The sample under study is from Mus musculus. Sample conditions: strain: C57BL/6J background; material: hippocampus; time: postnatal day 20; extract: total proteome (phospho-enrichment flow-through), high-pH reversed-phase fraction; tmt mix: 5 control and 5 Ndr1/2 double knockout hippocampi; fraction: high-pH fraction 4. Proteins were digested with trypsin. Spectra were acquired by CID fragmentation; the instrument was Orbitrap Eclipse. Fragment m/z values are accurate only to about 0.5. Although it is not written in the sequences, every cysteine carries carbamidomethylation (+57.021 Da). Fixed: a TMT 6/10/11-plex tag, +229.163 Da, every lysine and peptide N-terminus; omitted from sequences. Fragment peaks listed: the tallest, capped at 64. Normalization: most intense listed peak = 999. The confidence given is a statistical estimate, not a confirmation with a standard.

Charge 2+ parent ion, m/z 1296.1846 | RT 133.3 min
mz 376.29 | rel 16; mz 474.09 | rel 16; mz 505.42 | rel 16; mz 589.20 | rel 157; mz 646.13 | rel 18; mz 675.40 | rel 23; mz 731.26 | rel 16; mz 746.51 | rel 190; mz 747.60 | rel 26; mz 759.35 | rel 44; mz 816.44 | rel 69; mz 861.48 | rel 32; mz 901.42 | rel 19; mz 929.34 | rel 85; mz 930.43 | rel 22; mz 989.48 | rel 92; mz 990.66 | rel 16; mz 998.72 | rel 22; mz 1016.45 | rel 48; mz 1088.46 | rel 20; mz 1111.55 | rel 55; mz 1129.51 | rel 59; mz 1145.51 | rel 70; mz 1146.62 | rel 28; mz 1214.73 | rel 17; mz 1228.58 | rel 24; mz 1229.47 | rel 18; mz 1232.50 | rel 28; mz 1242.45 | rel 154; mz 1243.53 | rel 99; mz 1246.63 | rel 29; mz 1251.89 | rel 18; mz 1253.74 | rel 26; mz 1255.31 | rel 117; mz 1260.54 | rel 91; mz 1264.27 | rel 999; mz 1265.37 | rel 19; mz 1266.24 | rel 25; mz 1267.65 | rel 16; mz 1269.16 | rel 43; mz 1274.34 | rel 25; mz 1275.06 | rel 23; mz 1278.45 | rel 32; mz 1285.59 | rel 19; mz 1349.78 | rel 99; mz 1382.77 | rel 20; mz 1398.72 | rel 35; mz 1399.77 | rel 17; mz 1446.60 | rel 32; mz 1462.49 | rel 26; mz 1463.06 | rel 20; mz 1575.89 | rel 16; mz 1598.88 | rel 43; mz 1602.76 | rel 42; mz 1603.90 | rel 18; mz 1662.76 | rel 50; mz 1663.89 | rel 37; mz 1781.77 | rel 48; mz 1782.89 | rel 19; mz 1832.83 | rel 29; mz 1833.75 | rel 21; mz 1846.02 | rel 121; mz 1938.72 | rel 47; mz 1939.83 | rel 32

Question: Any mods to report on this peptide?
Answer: Yep: oxidation on M12.

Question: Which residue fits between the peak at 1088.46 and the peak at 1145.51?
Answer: Subtraction gives 57.05, which matches the residue mass of glycine (G) (57.02).

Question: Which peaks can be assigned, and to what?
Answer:
  376.29 y1
  675.40 y4
  746.51 y5
  861.48 y6
  989.48 y8
  1088.46 y9
  1145.51 y10
  1349.78 y12
  1662.76 y15
  1832.83 y17
  589.20 b3
  759.35 b5
  816.44 b6
  929.34 b7
  1016.45 b8
  1129.51 b9
  1242.45 b10
  1446.60 b12
  1602.76 b14
  1846.02 b17
  1111.55 b9-H2O
  747.60 y5 M+1
  930.43 b7 M+1
  990.66 y8 M+1
  1146.62 y10 M+1
  1243.53 b10 M+1
  1603.90 b14 M+1
  1663.89 y15 M+1
  1833.75 y17 M+1

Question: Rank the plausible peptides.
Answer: DEDGLGISIIGM(ox)GVGADAGLEK (0.99)

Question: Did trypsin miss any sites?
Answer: It has none.

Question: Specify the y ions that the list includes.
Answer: y1, y4, y5, y6, y8, y9, y10, y12, y15 and y17.